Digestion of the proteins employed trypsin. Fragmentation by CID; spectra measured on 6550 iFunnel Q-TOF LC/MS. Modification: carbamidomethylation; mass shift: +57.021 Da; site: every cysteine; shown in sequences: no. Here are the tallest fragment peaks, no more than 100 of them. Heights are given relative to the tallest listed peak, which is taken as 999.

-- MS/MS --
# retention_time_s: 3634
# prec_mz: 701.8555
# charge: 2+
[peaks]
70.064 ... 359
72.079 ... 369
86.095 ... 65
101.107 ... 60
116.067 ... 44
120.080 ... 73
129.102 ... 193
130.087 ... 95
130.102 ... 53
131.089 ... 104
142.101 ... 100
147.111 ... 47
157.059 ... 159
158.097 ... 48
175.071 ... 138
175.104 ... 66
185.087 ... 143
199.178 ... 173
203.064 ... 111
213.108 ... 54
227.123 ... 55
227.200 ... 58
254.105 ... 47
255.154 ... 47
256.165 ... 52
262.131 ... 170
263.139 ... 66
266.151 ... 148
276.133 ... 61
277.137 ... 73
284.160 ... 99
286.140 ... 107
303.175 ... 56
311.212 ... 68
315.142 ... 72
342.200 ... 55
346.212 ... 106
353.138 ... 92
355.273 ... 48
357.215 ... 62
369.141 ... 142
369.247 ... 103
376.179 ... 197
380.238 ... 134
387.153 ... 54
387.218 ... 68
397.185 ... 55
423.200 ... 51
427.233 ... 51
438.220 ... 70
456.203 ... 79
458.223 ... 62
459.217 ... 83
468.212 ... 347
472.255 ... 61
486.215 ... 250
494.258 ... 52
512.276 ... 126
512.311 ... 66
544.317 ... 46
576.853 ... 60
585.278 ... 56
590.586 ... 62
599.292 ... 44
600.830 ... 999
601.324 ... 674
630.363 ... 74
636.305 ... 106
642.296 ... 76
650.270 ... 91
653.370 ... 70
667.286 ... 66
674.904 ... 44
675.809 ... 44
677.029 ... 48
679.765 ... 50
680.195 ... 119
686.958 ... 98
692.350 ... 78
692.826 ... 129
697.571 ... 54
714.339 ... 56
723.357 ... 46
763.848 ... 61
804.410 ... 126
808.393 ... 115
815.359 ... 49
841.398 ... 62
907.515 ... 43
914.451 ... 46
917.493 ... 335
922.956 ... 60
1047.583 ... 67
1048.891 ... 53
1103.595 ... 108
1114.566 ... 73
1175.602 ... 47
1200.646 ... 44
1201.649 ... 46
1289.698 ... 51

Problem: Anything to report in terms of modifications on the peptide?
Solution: No, none.

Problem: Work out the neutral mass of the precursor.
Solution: 1401.696 Da [(m/z − 1.00728) × 2].

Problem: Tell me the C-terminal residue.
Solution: Lysine, K.

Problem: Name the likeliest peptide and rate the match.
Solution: {"SDPSVLDTVLNDK": "very high"}

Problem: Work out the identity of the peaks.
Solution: y1 (147.111) | y3 (376.179) | y7 (804.410) | y8 (917.493) | y10 (1103.595) | y11 (1200.646) | y11++ (600.830) | b2 (203.064) | b4 (387.153) | b5 (486.215) | b6 (599.292) | b7 (714.339) | b9 (914.451) | y1-H2O (129.102) | y1-NH3 (130.087) | b4-H2O (369.141) | b5-H2O (468.212) | a2 (175.071) | a5 (458.223) | internal PSV-H2O (266.151) | internal PSV (284.160) | immonium P (70.064) | immonium V (72.079) | immonium L/I (86.095) | immonium K (101.107) | y11 iso1 (1201.649)

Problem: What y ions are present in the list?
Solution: y1, y3, y7, y8, y10 and y11.